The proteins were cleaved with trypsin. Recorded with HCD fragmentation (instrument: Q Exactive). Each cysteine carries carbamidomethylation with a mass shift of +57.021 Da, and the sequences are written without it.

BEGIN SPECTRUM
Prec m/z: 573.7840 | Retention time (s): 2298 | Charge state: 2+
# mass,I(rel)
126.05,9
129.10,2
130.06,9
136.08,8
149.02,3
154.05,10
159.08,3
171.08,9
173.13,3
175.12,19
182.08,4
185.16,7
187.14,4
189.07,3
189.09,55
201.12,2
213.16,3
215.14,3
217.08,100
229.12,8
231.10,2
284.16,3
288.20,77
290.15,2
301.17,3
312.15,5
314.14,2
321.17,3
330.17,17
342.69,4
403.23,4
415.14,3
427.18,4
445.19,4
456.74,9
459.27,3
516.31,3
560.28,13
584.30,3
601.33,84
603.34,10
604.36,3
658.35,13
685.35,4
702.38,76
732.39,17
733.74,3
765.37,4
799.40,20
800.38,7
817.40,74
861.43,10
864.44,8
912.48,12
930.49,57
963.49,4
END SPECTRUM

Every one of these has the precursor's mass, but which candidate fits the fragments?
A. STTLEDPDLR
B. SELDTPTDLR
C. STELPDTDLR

SELDTPTDLR, candidate B.

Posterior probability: 99%
Marked peaks: 217.08 b2; 601.33 y5; 288.20 y2; 702.38 y6; 817.40 y7; 930.49 y8; 189.09 a2; 799.40 y7-H2O; 175.12 y1; 330.17 b3; 912.48 y8-H2O; 456.74 y8-H2O++; 229.12 int(LD); 800.38 y7-NH3; 312.15 b3-H2O; 342.69 y6-H2O++; 445.19 b4; 427.18 b4-H2O; 403.23 y3; 685.35 y6-NH3; 584.30 y5-NH3; 301.17 y5++; 201.12 int(LD-CO); 314.14 int(DTP)